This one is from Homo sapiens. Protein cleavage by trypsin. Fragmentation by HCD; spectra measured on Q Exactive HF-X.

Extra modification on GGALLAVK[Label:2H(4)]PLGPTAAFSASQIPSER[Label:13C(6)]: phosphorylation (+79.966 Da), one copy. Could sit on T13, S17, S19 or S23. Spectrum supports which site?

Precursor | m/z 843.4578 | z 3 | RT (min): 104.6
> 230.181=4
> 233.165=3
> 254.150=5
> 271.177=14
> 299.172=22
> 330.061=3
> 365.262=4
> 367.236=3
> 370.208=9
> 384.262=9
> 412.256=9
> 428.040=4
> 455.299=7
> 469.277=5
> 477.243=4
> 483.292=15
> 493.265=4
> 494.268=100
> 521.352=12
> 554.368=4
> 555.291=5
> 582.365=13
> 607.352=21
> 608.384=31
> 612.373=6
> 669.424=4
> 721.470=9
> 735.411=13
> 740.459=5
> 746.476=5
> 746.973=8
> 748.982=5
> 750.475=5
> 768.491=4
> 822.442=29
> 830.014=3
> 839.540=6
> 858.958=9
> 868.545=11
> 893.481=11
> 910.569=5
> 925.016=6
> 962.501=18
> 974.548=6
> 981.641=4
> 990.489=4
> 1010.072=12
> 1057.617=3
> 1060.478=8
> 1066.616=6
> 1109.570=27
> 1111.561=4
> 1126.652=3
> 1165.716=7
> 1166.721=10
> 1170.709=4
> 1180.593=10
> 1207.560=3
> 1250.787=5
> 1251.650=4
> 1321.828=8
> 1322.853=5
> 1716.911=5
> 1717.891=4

Site: S17. Peptide: GGALLAVK[Label:2H(4)]PLGPTAAFS[Phospho]ASQIPSER[Label:13C(6)]. Fits S17, not S19: y7 at 822.442 and y8 at 893.481. The signal assigned to y9 at 1060.478, b14 at 1250.787 and b15 at 1321.828 is compatible with S17 and not with T13. Localization to S17 is in line with y4 at 494.268, y5 at 607.352 and y7 at 822.442; localization to S23 is not.

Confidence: 99%
Assignments: {"494.268": "y4", "607.352": "y5", "735.411": "y6", "822.442": "y7", "893.481": "y8", "1060.478": "y9", "299.172": "b4", "412.256": "b5", "483.292": "b6", "582.365": "b7", "981.641": "b11", "1250.787": "b14", "1321.828": "b15", "477.243": "y4-NH3", "962.501": "y9-H3PO4", "1109.570": "y10-H3PO4", "555.291": "y10-H3PO4++", "1251.650": "y12-H3PO4", "1716.911": "y17-H3PO4", "858.958": "y17-H3PO4++", "925.016": "y18-H3PO4++", "974.548": "y19-H3PO4++", "1010.072": "y20-H3PO4++", "1066.616": "y21-H3PO4++", "271.177": "a4", "384.262": "a5", "455.299": "a6", "554.368": "a7", "230.181": "internal K[Label:2H(4)]P"}